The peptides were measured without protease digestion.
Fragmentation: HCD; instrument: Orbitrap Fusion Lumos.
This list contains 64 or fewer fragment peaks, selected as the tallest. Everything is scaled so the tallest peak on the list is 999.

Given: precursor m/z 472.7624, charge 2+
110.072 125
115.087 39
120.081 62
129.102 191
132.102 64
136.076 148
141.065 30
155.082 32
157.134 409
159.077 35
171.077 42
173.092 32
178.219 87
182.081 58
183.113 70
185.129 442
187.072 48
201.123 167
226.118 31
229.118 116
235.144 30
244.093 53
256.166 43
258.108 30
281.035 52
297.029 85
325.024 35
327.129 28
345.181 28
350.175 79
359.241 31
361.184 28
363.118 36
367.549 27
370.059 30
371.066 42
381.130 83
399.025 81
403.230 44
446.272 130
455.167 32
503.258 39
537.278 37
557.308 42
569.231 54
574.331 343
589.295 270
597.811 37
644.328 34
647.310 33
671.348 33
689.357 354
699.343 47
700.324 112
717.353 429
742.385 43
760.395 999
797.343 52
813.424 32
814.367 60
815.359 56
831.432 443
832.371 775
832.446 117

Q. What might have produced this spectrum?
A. LAADQSRAL
Confidence: 99%

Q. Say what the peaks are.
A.
y(7)	760.395
y(8)	831.432
b(2)	185.129
a(2)	157.134
y(6)	689.357
y(5)	574.331
y(4)	446.272
y(1)	132.102
internal DQ	244.093
internal AD	187.072
b(7)	742.385
b(3)	256.166
y(5)-NH3	557.308
internal AD-CO	159.077
y(6)-H2O	671.348
b(8)	813.424
y(3)	359.241
internal AAD	258.108
y(6) 2+	345.181

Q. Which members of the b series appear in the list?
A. b2, b3, b7 and b8.

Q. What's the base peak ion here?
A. The identity of the m/z 760.395 peak is y(7): the last 7 residues (ADQSRAL), charge 1+.

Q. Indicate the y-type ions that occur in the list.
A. y1, y3, y4, y5, y6, y7 and y8.